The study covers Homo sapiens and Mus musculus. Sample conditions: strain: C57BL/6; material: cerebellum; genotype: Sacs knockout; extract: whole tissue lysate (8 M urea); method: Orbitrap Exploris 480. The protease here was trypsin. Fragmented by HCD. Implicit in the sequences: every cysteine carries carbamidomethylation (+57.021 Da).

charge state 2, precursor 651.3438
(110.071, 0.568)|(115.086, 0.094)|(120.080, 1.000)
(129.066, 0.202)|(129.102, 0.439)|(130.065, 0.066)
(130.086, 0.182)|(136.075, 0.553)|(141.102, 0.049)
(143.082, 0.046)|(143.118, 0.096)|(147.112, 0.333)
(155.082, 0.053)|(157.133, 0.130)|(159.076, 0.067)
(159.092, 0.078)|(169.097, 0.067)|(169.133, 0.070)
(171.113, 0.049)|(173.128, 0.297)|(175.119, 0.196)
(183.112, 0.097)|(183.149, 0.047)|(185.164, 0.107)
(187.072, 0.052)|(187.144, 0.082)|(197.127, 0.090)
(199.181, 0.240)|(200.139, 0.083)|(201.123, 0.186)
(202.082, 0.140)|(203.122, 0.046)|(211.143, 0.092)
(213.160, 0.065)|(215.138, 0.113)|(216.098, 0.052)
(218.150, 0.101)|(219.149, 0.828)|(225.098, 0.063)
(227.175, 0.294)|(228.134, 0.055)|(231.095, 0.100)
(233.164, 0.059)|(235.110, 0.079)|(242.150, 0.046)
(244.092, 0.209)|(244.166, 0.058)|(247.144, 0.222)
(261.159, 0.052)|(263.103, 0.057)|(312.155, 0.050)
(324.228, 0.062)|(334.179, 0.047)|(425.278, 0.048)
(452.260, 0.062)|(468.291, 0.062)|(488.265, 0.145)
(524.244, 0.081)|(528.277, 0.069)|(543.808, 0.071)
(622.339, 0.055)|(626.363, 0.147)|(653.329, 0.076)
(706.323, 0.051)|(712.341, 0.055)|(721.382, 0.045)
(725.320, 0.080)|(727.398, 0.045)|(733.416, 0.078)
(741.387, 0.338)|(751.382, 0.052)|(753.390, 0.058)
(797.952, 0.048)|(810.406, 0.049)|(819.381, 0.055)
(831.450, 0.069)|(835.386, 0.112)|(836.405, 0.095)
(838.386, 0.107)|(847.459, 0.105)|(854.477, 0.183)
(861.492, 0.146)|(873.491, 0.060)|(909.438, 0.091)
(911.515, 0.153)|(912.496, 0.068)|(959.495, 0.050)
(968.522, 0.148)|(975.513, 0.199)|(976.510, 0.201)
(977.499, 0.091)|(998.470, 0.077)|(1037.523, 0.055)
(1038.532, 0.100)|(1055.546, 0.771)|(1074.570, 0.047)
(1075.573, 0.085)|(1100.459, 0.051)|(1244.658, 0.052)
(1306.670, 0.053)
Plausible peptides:
1. FVSNIDGTHIAK (prob. 99%)
Modified residues: none | Monoisotopic mass: 1300.6776 Da | Explained intensity: 42% | Bonds covered: 8 of 11 | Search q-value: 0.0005
Fragment matches: {"y1": 147.11, "y2": 218.15, "y4": 468.29, "y6": 626.36, "y7": 741.39, "y8": 854.48, "y9": 968.52, "y10": 1055.55, "y10(2+)": 528.28, "b2": 247.14, "b3": 334.18, "y1-H2O": 129.10, "y1-NH3": 130.09, "y2-H2O": 200.14, "y2-NH3": 201.12, "a2": 219.15, "immonium H": 110.07, "immonium F": 120.08}